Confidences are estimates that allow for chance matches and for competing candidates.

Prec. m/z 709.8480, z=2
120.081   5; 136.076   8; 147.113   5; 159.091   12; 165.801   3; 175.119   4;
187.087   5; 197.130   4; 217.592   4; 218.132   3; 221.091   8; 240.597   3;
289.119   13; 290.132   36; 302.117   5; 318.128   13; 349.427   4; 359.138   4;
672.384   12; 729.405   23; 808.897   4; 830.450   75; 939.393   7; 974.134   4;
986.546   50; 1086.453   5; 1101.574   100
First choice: MWDGVTGPLTWR [99%]
Theoretical neutral mass: 1417.6813 Da; Precursor error: +0.1 ppm; Intensity explained: 79%; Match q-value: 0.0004; Measured neutral mass: 1417.681 Da; Stretches of unproven order: M1-W2, G4-V5, P8-W11
Fragment matches: 159.091 W immonium; 175.119 y1; 290.132 a2; 318.128 b2; 359.138 int. WDG; 672.384 y5; 729.405 y6; 830.450 y7; 986.546 y9; 1101.574 y10

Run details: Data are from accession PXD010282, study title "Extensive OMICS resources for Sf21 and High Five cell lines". The study covers Spodoptera frugiperda and Trichoplusia ni. Sample conditions: strain: High Five; material: cells; extract: tryptic peptides, high pH reversed-phase prefractionated; method: MaxQuant Andromeda peak list, HCD FTMS. The protease here was trypsin. The software merged each recognised isotope cluster into one peak at charge 1.